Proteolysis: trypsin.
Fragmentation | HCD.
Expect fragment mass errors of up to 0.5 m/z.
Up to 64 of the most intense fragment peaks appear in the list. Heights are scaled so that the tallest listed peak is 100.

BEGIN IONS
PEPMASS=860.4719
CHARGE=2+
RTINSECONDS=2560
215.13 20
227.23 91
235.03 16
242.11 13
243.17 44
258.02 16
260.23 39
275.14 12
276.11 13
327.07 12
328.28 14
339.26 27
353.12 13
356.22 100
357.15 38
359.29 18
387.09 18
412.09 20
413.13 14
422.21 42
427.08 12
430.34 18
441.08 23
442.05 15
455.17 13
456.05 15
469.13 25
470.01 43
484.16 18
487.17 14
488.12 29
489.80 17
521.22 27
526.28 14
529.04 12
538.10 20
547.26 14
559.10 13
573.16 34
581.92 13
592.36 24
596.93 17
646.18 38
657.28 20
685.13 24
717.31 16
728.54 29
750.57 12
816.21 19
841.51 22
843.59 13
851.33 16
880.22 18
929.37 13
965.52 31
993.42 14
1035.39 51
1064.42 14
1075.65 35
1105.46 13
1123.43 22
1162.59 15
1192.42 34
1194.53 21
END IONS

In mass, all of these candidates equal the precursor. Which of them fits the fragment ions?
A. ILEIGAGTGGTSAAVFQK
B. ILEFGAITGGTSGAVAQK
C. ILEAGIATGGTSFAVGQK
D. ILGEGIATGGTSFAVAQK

A fits best. The counts of b and y ions that match are 15 for A, 4 for B, 8 for C and 8 for D.

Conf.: 99%
Peak labels:
y2 275.14
y3 422.21
y4 521.22
y5 592.36
y7 750.57
y10 965.52
y12 1123.43
y13 1194.53
b2 227.23
b3 356.22
b4 469.13
b5 526.28
y2-NH3 258.02
a3 328.28